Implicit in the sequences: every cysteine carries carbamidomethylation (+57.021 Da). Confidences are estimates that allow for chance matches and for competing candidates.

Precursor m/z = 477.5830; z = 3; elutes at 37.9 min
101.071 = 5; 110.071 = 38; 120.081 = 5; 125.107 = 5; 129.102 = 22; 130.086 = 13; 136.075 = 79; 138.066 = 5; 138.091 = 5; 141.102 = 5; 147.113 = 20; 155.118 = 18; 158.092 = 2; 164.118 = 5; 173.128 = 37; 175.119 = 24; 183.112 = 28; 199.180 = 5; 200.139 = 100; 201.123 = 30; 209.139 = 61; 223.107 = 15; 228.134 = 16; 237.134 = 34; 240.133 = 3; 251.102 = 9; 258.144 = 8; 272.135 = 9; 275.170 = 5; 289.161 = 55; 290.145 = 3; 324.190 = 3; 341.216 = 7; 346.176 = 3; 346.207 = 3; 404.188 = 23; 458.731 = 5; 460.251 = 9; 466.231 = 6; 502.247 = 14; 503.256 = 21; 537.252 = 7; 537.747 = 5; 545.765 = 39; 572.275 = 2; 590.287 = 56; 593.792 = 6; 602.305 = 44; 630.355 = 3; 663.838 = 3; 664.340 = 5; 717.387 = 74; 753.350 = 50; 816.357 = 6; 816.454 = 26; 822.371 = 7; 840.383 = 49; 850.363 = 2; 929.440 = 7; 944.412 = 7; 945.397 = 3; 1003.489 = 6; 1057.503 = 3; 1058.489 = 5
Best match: NLLSSANRDNAQK (secure, 99%)
Modifications: none
Molecular formula: C57H99N21O22
Calculated monoisotopic mass: 1429.7274 Da
Mass error: -0.1 ppm
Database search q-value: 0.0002
From protein: Matrilin-3 (MATN3, A0A2B4SV97)
Location: 123-135
Species: Stylophora pistillata
Precursor neutral mass: 1429.727 Da
Order not shown by the fragments: N1-L2, A6-D9
Ions assigned: 200.14 [a2], 602.31 [y11^2+], 545.77 [y10^2+], 129.10 [y1-H2O], 147.11 [y1], 228.13 [b2], 502.25 [y9^2+], 130.09 [y1-NH3], 460.25 [y4], 258.14 [y2-NH3], 537.25 [y10-NH3^2+], 341.22 [b3], 593.79 [y11-NH3^2+], 1003.49 [y9], 138.09 [y2^2+], 275.17 [y2], 458.73 [y8^2+], 101.07 [Q immonium], 346.21 [y3], 324.19 [b3-NH3]

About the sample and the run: Digestion: trypsin. These spectra were measured on Q Exactive HF.